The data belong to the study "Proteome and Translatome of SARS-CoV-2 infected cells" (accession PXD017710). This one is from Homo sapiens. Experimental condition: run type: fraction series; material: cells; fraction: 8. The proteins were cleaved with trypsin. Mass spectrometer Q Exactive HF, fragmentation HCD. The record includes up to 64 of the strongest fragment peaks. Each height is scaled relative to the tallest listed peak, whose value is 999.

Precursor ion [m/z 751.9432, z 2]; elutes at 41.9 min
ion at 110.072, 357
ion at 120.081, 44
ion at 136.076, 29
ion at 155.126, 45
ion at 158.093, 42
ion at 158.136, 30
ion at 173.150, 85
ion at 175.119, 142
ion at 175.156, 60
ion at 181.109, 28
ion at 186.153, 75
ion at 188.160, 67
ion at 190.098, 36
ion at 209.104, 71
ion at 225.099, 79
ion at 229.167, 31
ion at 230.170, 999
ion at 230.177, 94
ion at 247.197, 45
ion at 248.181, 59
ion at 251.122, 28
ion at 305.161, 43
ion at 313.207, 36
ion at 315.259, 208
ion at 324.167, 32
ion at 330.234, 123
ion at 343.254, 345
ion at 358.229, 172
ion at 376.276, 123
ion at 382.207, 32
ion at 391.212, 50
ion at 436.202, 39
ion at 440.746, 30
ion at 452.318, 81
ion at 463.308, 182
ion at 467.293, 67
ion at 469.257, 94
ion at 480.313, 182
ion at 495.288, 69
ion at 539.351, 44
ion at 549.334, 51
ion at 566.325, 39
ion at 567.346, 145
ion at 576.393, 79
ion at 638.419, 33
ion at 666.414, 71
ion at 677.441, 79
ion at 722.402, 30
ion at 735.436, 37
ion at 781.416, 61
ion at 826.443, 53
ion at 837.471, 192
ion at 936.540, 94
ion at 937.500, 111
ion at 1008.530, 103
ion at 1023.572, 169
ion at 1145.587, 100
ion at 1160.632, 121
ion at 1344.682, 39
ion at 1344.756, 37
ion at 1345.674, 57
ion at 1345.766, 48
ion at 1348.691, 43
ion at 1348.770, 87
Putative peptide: [+229.1629]-LHSVC[+57.0215]TLSK[+229.1629]
Posterior probability: 0.99
Elemental formula: C60[13C]8H117N15[15N]2O18S | Theoretical neutral mass: 1501.8692 Da | Explained intensity: 59% | Cleavages seen: 8 of 8 | Source protein: Uridine 5'-monophosphate synthase (UMPS, P11172) | Organism: Homo sapiens | Precursor neutral mass: 1501.872 Da
Assignments: 230.170 = tag ion; 110.072 = imm. H; 343.254 = b1; 315.259 = a1; 837.471 = y5; 480.313 = b2; 463.308 = y2; 1023.572 = y7; 567.346 = b3; 376.276 = y1; 1160.632 = y8; 936.540 = y6; 452.318 = a2; 576.393 = y3; 677.441 = y4; 225.099 = int. HS; 666.414 = b4; 826.443 = b5; 549.334 = b3-H2O; 539.351 = a3; 638.419 = a4; 324.167 = int. HSV
Probably mixed in: [+229.1629]-QHATNVGIMFR/2 at m/z 751.91, with 175.119 = y1; 495.288 = b2; 566.325 = b3; 722.402 = y6; 781.416 = b5; 937.500 = b7; 1008.530 = y9; 1145.587 = y10